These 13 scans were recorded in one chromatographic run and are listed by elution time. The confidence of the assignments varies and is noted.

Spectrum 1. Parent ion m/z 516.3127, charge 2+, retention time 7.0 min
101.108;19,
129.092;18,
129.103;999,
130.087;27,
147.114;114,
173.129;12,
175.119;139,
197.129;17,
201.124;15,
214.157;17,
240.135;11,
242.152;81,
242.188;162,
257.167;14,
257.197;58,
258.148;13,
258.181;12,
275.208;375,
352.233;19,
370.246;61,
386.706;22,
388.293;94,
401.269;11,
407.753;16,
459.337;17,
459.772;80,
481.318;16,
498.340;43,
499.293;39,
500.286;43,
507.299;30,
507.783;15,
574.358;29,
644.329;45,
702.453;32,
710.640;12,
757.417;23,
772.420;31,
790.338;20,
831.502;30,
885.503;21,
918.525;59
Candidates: unassigned

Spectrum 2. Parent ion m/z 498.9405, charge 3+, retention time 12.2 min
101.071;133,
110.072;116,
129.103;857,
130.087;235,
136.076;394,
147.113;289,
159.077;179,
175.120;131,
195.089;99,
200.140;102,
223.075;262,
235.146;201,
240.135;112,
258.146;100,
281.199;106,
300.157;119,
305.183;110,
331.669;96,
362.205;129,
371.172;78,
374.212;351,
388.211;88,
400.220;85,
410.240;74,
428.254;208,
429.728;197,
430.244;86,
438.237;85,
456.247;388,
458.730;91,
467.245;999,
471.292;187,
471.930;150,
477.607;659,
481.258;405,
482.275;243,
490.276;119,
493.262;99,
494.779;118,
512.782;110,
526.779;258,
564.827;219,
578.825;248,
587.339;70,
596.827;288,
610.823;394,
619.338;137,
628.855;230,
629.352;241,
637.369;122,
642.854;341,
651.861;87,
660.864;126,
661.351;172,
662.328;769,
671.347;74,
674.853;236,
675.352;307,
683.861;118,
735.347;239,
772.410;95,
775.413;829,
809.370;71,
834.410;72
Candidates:
* GM[+15.9949]PRPRPPFPAQK, probability 0.50
Interpreted peaks:
101.071;133 imm(Q),
110.072;116 ?,
129.103;857 y1-H2O,
130.087;235 y1-NH3,
136.076;394 ?,
147.113;289 y1,
159.077;179 ?,
175.120;131 ?,
195.089;99 ?,
200.140;102 ?,
223.075;262 ?,
235.146;201 ?,
240.135;112 ?,
258.146;100 y2-NH3,
281.199;106 ?,
300.157;119 ?,
305.183;110 ?,
331.669;96 ?,
362.205;129 ?,
371.172;78 ?,
374.212;351 ?,
388.211;88 ?,
400.220;85 ?,
410.240;74 ?,
428.254;208 ?,
429.728;197 ?,
430.244;86 ?,
438.237;85 ?,
456.247;388 ?,
458.730;91 ?,
467.245;999 ?,
471.292;187 ?,
471.930;150 ?,
477.607;659 prec-CH4SO^3,
481.258;405 ?,
482.275;243 ?,
490.276;119 ?,
493.262;99 prec-NH3^3,
494.779;118 ?,
512.782;110 ?,
526.779;258 b9^2,
564.827;219 ?,
578.825;248 ?,
587.339;70 ?,
596.827;288 ?,
610.823;394 b11^2,
619.338;137 ?,
628.855;230 ?,
629.352;241 ?,
637.369;122 y11-NH3^2,
642.854;341 ?,
651.861;87 ?,
660.864;126 ?,
661.351;172 ?,
662.328;769 ?,
671.347;74 ?,
674.853;236 b12^2,
675.352;307 b12^2+i,
683.861;118 ?,
735.347;239 ?,
772.410;95 ?,
775.413;829 ?,
809.370;71 ?,
834.410;72 ?

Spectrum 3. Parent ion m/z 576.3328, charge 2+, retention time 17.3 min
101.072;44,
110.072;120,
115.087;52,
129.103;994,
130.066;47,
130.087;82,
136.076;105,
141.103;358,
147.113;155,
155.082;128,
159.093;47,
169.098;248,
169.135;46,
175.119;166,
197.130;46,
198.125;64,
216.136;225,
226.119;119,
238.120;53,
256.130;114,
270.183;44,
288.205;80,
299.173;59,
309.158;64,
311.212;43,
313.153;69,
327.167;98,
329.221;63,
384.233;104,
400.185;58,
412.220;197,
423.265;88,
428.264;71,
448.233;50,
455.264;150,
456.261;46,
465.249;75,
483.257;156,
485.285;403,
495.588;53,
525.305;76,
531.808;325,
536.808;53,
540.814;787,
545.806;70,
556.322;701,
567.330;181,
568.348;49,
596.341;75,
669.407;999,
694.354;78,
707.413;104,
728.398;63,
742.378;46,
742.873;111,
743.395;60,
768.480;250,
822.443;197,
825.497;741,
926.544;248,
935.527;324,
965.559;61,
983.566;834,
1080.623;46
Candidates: no confident match

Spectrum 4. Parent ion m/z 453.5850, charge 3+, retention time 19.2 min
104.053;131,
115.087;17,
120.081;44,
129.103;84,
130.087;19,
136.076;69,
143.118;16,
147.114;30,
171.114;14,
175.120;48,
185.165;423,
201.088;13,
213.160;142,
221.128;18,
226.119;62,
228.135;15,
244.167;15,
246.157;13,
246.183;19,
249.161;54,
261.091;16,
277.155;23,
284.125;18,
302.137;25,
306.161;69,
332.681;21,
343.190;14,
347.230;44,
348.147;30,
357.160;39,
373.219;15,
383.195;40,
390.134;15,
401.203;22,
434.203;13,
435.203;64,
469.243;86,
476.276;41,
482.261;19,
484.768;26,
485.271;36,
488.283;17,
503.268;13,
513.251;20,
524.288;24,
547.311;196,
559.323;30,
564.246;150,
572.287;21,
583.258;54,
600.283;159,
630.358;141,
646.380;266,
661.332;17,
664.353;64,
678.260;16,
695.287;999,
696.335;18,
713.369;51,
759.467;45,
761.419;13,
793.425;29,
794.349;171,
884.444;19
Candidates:
* GK[+42.0106]PQM[+15.9949]IVAETVK, probability 0.80
* [+42.0106]-GKPQM[+15.9949]IVAETVK, probability 0.15
Localization is not certain.
Interpreted peaks for the first candidate:
104.053;131 imm(M),
115.087;17 ?,
120.081;44 ?,
129.103;84 y1-H2O,
130.087;19 y1-NH3,
136.076;69 ?,
143.118;16 imm(K(ac)),
147.114;30 y1,
171.114;14 ?,
175.120;48 ?,
185.165;423 ?,
201.088;13 ?,
213.160;142 ?,
221.128;18 ?,
226.119;62 ?,
228.135;15 b2,
244.167;15 ?,
246.157;13 ?,
246.183;19 y2,
249.161;54 ?,
261.091;16 ?,
277.155;23 ?,
284.125;18 internal-AET-H2O,
302.137;25 internal-AET,
306.161;69 ?,
332.681;21 ?,
343.190;14 ?,
347.230;44 y3,
348.147;30 ?,
357.160;39 ?,
373.219;15 ?,
383.195;40 ?,
390.134;15 ?,
401.203;22 internal-VAET,
434.203;13 ?,
435.203;64 ?,
469.243;86 ?,
476.276;41 y4,
482.261;19 ?,
484.768;26 ?,
485.271;36 ?,
488.283;17 ?,
503.268;13 ?,
513.251;20 ?,
524.288;24 ?,
547.311;196 y5,
559.323;30 ?,
564.246;150 ?,
572.287;21 a5,
583.258;54 b5-NH3,
600.283;159 b5,
630.358;141 ?,
646.380;266 y6,
661.332;17 ?,
664.353;64 ?,
678.260;16 ?,
695.287;999 ?,
696.335;18 b6-NH3,
713.369;51 b6,
759.467;45 y7,
761.419;13 ?,
793.425;29 ?,
794.349;171 ?,
884.444;19 ?

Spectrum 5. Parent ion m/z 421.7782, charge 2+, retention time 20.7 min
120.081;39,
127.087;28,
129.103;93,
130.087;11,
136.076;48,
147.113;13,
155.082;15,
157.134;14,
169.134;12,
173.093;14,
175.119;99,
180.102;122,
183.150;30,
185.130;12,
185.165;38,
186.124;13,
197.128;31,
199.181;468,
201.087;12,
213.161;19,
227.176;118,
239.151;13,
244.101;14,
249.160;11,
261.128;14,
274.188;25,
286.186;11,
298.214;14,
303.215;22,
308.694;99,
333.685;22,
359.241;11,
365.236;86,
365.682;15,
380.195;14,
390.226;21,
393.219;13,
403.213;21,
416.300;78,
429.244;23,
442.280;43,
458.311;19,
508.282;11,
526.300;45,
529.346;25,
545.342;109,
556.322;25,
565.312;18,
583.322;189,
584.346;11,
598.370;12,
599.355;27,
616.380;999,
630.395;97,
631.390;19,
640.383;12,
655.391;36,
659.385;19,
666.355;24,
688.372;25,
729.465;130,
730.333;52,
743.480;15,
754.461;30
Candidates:
* LIAELRK, probability 0.95
PTMs: none; Calculated monoisotopic mass: 841.5385 Da; Order not fixed by the main ion series: none
Interpreted peaks:
120.081;39 ?,
127.087;28 ?,
129.103;93 y1-H2O,
130.087;11 y1-NH3,
136.076;48 ?,
147.113;13 y1,
155.082;15 ?,
157.134;14 internal-IA-CO,
169.134;12 ?,
173.093;14 internal-AE-CO,
175.119;99 ?,
180.102;122 ?,
183.150;30 ?,
185.130;12 internal-IA,
185.165;38 ?,
186.124;13 ?,
197.128;31 ?,
199.181;468 a2,
201.087;12 internal-AE,
213.161;19 ?,
227.176;118 b2,
239.151;13 ?,
244.101;14 ?,
249.160;11 ?,
261.128;14 ?,
274.188;25 ?,
286.186;11 y2-NH3,
298.214;14 b3,
303.215;22 y2,
308.694;99 y5^2,
333.685;22 ?,
359.241;11 ?,
365.236;86 y6^2,
365.682;15 ?,
380.195;14 ?,
390.226;21 ?,
393.219;13 ?,
403.213;21 ?,
416.300;78 y3,
429.244;23 ?,
442.280;43 ?,
458.311;19 ?,
508.282;11 ?,
526.300;45 ?,
529.346;25 ?,
545.342;109 y4,
556.322;25 ?,
565.312;18 ?,
583.322;189 ?,
584.346;11 ?,
598.370;12 y5-H2O,
599.355;27 y5-NH3,
616.380;999 y5,
630.395;97 ?,
631.390;19 ?,
640.383;12 ?,
655.391;36 ?,
659.385;19 ?,
666.355;24 ?,
688.372;25 ?,
729.465;130 y6,
730.333;52 ?,
743.480;15 ?,
754.461;30 ?

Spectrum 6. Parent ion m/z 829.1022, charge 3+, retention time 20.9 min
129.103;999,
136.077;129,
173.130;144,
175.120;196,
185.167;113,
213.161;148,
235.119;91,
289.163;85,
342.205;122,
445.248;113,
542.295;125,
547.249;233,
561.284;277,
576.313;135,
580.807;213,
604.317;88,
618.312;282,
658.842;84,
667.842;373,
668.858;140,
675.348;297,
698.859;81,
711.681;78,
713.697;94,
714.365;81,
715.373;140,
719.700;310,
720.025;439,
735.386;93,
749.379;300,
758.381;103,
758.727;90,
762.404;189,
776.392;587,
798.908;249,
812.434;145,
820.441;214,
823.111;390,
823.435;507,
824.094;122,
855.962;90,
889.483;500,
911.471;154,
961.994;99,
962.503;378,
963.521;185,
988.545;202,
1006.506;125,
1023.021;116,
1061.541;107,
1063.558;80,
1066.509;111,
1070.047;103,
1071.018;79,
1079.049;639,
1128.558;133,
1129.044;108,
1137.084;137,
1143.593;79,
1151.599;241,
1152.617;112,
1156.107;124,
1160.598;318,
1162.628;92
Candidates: not identified

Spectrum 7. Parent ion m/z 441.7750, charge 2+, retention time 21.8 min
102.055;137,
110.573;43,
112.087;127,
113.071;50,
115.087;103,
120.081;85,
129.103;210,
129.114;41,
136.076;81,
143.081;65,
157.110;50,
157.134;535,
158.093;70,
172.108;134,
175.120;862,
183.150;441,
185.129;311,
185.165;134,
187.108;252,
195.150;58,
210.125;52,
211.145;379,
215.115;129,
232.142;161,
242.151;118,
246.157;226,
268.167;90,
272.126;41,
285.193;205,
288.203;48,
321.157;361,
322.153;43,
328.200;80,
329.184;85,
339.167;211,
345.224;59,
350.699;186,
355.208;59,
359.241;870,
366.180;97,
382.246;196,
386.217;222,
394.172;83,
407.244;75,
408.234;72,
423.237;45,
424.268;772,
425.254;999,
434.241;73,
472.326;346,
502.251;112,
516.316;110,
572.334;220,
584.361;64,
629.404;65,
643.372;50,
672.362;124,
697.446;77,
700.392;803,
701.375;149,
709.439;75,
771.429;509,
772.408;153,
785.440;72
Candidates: no reliable match

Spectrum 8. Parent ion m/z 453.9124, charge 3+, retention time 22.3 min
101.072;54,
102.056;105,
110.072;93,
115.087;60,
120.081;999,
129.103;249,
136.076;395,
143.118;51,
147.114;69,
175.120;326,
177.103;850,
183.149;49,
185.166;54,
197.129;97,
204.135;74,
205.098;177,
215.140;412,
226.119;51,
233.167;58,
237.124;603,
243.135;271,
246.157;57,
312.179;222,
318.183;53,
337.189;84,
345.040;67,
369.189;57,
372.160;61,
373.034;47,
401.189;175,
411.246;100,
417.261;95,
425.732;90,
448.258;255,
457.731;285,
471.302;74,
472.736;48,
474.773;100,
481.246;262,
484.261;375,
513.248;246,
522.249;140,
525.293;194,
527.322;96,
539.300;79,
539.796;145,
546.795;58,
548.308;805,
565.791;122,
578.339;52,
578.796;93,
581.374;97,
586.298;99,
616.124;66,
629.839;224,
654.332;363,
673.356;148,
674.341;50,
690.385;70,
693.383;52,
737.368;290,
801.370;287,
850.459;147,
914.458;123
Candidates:
* TYFDRVFAGRK, probability 0.90
PTMs: none; Calculated monoisotopic mass: 1358.7095 Da; Order not fixed by the main ion series: R5-V6, F7-R10
Interpreted peaks:
101.072;54 ?,
102.056;105 ?,
110.072;93 ?,
115.087;60 ?,
120.081;999 imm(F),
129.103;249 y1-H2O,
136.076;395 imm(Y),
143.118;51 ?,
147.114;69 y1,
175.120;326 ?,
177.103;850 ?,
183.149;49 ?,
185.166;54 ?,
197.129;97 ?,
204.135;74 ?,
205.098;177 ?,
215.140;412 ?,
226.119;51 ?,
233.167;58 ?,
237.124;603 a2,
243.135;271 ?,
246.157;57 ?,
312.179;222 ?,
318.183;53 ?,
337.189;84 ?,
345.040;67 ?,
369.189;57 ?,
372.160;61 ?,
373.034;47 ?,
401.189;175 ?,
411.246;100 ?,
417.261;95 y7^2,
425.732;90 ?,
448.258;255 ?,
457.731;285 ?,
471.302;74 ?,
472.736;48 ?,
474.773;100 y8^2,
481.246;262 ?,
484.261;375 ?,
513.248;246 ?,
522.249;140 ?,
525.293;194 ?,
527.322;96 ?,
539.300;79 y9-H2O^2,
539.796;145 y9-NH3^2,
546.795;58 ?,
548.308;805 y9^2,
565.791;122 ?,
578.339;52 y5,
578.796;93 ?,
581.374;97 ?,
586.298;99 ?,
616.124;66 ?,
629.839;224 y10^2,
654.332;363 ?,
673.356;148 ?,
674.341;50 ?,
690.385;70 ?,
693.383;52 ?,
737.368;290 ?,
801.370;287 ?,
850.459;147 ?,
914.458;123 ?
Likely interfering peptide: GFIEIM[+15.9949]ENVHR (3+, m/z 454.23): y1 175.120, b2 205.098, y2 312.179, b3 318.183, y3 411.246, y4 525.293, y5 654.332, y6 801.370, y7 914.458

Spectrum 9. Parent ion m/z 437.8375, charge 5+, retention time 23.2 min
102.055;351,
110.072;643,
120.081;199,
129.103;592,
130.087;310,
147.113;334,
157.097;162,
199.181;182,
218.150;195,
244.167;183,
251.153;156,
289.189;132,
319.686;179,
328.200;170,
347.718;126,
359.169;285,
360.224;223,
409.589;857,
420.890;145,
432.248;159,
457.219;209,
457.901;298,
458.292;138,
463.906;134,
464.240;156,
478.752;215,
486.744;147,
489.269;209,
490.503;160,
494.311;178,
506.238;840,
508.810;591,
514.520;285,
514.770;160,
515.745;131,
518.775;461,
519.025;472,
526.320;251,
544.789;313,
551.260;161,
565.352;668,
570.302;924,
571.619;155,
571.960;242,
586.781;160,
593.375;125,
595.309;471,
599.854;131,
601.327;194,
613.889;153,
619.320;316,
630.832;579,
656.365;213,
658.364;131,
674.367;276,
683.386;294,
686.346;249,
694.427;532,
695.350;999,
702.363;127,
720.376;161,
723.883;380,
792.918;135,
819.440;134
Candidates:
* ILRENGIEAYK[+42.0106]VMHEAAAK, probability 0.99
PTMs: acetylation on K11; Calculated monoisotopic mass: 2184.1361 Da; Order not fixed by the main ion series: I1-G6, Y10-H14
Interpreted peaks:
102.055;351 imm(E),
110.072;643 imm(H),
120.081;199 ?,
129.103;592 y1-H2O,
130.087;310 y1-NH3,
147.113;334 y1,
157.097;162 ?,
199.181;182 a2,
218.150;195 y2,
244.167;183 ?,
251.153;156 ?,
289.189;132 y3,
319.686;179 ?,
328.200;170 ?,
347.718;126 ?,
359.169;285 ?,
360.224;223 y4,
409.589;857 ?,
420.890;145 y11^3,
432.248;159 ?,
457.219;209 internal-RENG,
457.901;298 ?,
458.292;138 ?,
463.906;134 y12^3,
464.240;156 y12^3+i,
478.752;215 ?,
486.744;147 ?,
489.269;209 y5,
490.503;160 ?,
494.311;178 b4-H2O,
506.238;840 ?,
508.810;591 ?,
514.520;285 ?,
514.770;160 ?,
515.745;131 ?,
518.775;461 ?,
519.025;472 ?,
526.320;251 ?,
544.789;313 ?,
551.260;161 ?,
565.352;668 ?,
570.302;924 ?,
571.619;155 ?,
571.960;242 ?,
586.781;160 ?,
593.375;125 ?,
595.309;471 y10^2,
599.854;131 ?,
601.327;194 ?,
613.889;153 ?,
619.320;316 ?,
630.832;579 y11^2,
656.365;213 b11-H2O^2,
658.364;131 ?,
674.367;276 ?,
683.386;294 b6,
686.346;249 y12-H2O^2,
694.427;532 ?,
695.350;999 y12^2,
702.363;127 ?,
720.376;161 ?,
723.883;380 ?,
792.918;135 ?,
819.440;134 ?
Likely interfering peptide: RSDFITVHLPK (3+, m/z 438.25): y2 244.167, b3 359.169, b4 506.238, b5 619.320, y6 694.427, b6 720.376, b7 819.440

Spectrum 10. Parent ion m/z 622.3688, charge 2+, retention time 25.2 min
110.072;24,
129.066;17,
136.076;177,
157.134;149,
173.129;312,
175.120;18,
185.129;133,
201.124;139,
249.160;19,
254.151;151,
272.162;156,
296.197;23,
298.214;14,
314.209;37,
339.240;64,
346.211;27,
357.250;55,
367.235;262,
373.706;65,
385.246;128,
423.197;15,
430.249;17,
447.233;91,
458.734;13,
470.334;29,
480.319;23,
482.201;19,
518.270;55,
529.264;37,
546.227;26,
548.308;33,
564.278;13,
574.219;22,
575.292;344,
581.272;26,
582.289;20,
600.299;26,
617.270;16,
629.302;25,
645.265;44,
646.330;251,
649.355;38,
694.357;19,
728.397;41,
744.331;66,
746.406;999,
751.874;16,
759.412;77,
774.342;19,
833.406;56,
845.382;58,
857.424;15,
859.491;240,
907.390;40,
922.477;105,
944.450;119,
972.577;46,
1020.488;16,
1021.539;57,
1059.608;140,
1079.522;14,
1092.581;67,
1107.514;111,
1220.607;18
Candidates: none found
Some peaks fit a peptide that may have been co-isolated: SLYDTGHAVYLAGAGNTR (3+, m/z 622.65): y1 175.120, b2 201.124, y4 447.233, y5 518.270, y6 575.292, y7 646.330, y8 759.412, b7 774.342, b8 845.382, y9 922.477, b9 944.450, y10 1021.539, y11 1092.581, b10 1107.514

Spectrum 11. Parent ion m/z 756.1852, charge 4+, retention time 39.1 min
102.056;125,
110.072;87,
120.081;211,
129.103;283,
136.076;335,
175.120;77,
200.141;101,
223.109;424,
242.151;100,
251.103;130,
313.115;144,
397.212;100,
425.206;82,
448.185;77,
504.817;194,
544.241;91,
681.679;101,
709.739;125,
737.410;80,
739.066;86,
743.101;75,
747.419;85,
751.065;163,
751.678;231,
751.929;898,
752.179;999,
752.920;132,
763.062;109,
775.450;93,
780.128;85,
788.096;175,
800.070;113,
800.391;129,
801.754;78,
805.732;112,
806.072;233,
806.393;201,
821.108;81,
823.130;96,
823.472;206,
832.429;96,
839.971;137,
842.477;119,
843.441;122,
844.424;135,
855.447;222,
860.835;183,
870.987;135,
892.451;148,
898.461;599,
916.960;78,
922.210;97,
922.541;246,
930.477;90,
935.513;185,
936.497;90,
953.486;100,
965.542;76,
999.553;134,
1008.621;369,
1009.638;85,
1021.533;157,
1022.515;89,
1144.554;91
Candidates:
* QEAILEIVKKEGPITGEQIAERLSLTR, probability 0.90
PTMs: none; Calculated monoisotopic mass: 3020.6870 Da; Order not fixed by the main ion series: Q1-E2, A3-I4, I7-K9, P13-I14, T15-T26
Interpreted peaks:
102.056;125 imm(E),
110.072;87 ?,
120.081;211 ?,
129.103;283 ?,
136.076;335 ?,
175.120;77 y1,
200.141;101 ?,
223.109;424 ?,
242.151;100 ?,
251.103;130 ?,
313.115;144 ?,
397.212;100 internal-EGPI,
425.206;82 b4-NH3,
448.185;77 ?,
504.817;194 ?,
544.241;91 ?,
681.679;101 ?,
709.739;125 ?,
737.410;80 y13^2,
739.066;86 ?,
743.101;75 ?,
747.419;85 ?,
751.065;163 ?,
751.678;231 prec-H2O^4,
751.929;898 prec-NH3^4,
752.179;999 prec-NH3^4+i,
752.920;132 ?,
763.062;109 ?,
775.450;93 ?,
780.128;85 y21^3,
788.096;175 ?,
800.070;113 ?,
800.391;129 ?,
801.754;78 ?,
805.732;112 ?,
806.072;233 ?,
806.393;201 ?,
821.108;81 ?,
823.130;96 y22^3,
823.472;206 ?,
832.429;96 ?,
839.971;137 ?,
842.477;119 y15^2,
843.441;122 ?,
844.424;135 ?,
855.447;222 ?,
860.835;183 y23^3,
870.987;135 y16^2,
892.451;148 ?,
898.461;599 ?,
916.960;78 ?,
922.210;97 y25^3,
922.541;246 y25^3+i,
930.477;90 ?,
935.513;185 y17^2,
936.497;90 ?,
953.486;100 ?,
965.542;76 ?,
999.553;134 y18^2,
1008.621;369 ?,
1009.638;85 ?,
1021.533;157 ?,
1022.515;89 ?,
1144.554;91 ?

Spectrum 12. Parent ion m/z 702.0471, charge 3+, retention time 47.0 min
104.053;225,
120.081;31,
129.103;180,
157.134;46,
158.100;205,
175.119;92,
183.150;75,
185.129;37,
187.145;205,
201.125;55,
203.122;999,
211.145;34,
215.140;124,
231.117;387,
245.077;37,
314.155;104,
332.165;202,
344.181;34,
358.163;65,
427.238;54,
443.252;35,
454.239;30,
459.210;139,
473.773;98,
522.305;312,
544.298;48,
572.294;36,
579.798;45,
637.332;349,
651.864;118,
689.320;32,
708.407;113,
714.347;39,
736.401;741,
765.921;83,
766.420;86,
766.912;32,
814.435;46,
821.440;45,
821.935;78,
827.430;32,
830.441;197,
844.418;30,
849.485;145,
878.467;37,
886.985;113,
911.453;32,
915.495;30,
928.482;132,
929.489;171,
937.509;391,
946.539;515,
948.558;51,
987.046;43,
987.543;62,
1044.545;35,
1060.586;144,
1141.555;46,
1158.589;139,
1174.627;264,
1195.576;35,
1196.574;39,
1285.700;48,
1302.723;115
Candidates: not identified

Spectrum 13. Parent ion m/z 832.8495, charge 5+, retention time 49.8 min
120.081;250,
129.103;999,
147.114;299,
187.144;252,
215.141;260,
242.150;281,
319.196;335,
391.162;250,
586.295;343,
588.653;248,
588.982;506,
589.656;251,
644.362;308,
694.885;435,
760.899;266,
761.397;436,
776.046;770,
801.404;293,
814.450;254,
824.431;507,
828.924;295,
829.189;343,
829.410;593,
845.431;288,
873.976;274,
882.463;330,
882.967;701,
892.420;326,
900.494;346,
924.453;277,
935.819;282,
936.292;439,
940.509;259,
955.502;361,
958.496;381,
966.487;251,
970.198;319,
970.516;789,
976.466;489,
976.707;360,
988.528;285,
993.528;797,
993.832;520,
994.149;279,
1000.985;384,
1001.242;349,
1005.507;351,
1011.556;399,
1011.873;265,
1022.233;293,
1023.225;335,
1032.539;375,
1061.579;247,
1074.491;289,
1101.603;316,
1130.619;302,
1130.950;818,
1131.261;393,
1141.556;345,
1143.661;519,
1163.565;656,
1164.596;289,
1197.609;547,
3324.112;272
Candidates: not identified

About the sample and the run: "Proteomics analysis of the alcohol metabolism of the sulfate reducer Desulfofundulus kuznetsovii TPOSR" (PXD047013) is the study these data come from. The sample was obtained from Desulfofundulus sp. TPOSR. Sample conditions: strain: TPOSR (DSM 110707); genome: GCF_011393055.1; material: cells; treatment: lactate (20 mM) as electron donor; time: mid-exponential phase. Protein cleavage by trypsin. Which instrument and fragmentation? Orbitrap Exploris 480 and HCD.